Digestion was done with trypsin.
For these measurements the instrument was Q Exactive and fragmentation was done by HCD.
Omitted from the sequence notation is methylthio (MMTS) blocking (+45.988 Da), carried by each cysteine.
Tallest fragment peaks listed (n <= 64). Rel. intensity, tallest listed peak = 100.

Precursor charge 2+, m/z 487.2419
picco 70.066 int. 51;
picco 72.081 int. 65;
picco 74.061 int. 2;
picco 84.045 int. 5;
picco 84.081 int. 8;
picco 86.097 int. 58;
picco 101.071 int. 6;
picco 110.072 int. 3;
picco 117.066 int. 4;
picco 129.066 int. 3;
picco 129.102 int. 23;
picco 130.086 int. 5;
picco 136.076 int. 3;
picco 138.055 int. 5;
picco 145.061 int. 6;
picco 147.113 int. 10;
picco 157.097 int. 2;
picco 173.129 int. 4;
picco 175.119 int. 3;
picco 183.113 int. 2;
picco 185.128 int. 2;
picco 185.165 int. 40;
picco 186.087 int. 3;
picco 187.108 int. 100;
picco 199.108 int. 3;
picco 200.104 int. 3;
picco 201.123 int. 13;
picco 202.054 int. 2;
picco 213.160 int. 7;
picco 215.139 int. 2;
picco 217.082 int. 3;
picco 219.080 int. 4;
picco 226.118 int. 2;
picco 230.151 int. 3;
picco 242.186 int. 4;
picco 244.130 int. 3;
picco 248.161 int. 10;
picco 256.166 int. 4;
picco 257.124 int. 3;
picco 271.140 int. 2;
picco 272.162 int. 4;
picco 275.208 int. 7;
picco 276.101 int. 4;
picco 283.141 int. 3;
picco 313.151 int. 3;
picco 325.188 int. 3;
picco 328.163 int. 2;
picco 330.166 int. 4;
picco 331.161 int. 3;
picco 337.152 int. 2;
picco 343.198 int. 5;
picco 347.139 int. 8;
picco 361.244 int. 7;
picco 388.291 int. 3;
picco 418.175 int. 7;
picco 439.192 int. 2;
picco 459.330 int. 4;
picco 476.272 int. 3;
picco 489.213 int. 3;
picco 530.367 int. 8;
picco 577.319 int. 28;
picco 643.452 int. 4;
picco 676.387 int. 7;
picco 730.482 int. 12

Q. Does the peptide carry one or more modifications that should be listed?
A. Yes - oxidation on M2.

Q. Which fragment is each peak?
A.
| m/z | ion |
|---|---|
| 187.108 | y2 |
| 219.080 | b2 |
| 347.139 | b3 |
| 418.175 | b4 |
| 489.213 | b5 |
| 283.141 | b3-64 |
| 200.104 | int(AAG) |
| 257.124 | int(AGQ) |
| 271.140 | int(QAA) |
| 328.163 | int(QAAG) |
| 70.066 | immonium P |
| 84.045 | immonium Q-17 |
| 86.097 | immonium L/I |
| 101.071 | immonium Q |

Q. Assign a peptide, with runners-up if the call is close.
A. AM[+15.9949]QAAGQIPA, probability 0.95

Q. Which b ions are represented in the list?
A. b2, b3, b4 and b5.

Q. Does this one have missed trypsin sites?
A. None were missed.

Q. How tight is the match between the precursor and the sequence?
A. theoretical_mz=487.2422; error=-0.6 ppm.